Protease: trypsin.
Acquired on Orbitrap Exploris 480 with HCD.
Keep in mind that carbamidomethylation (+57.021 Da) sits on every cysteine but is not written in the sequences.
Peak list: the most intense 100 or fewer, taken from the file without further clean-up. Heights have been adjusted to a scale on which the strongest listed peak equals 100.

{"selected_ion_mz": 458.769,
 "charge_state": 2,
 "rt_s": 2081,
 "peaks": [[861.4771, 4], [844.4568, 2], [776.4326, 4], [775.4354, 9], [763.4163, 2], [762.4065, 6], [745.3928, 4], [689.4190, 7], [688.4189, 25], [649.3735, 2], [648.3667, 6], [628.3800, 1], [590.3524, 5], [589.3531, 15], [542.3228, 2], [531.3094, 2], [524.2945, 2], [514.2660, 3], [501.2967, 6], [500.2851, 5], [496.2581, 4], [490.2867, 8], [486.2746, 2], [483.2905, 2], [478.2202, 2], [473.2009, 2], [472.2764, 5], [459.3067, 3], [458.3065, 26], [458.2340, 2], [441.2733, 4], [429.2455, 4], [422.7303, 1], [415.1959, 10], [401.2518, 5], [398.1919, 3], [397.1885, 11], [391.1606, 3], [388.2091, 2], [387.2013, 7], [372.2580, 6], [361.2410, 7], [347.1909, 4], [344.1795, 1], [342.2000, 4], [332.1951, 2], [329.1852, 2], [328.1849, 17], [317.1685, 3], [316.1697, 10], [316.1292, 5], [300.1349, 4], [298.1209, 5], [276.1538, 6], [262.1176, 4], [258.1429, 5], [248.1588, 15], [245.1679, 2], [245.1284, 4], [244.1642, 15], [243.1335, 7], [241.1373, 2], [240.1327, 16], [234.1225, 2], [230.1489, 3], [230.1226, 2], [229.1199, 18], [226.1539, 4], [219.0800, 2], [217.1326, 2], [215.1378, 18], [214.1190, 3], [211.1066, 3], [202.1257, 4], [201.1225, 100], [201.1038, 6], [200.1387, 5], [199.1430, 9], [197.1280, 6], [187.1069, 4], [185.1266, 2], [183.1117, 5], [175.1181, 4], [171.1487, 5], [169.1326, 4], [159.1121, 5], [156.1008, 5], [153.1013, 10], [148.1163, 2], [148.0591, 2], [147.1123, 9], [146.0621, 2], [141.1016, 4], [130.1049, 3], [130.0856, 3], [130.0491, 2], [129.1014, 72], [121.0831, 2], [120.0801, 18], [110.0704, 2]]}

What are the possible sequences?
DIVVEITK
Reliability: secure

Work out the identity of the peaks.
201.1225 a2
129.1014 y1-H2O
688.4189 y6
229.1199 b2
328.1849 b3
589.3531 y5
248.1588 y2
147.1123 y1
490.2867 y4
361.2410 y3
689.4190 y6 13C
401.2518 y7²⁺
472.2764 y4-H2O
590.3524 y5 13C
202.1257 a2 13C
130.1049 y1-H2O 13C
230.1489 y2-H2O
130.0856 y1-NH3
211.1066 b2-H2O
329.1852 b3 13C
148.1163 y1 13C
230.1226 b2 13C
344.1795 int(EIT)
Probably co-isolated: IEVEKPFAIAKE, 3+, precursor 458.59. Ions: y1 148.0591, b2 243.1335, y2 276.1538, b3 342.2000, y3 347.1909, y5 531.3094, y7 775.4354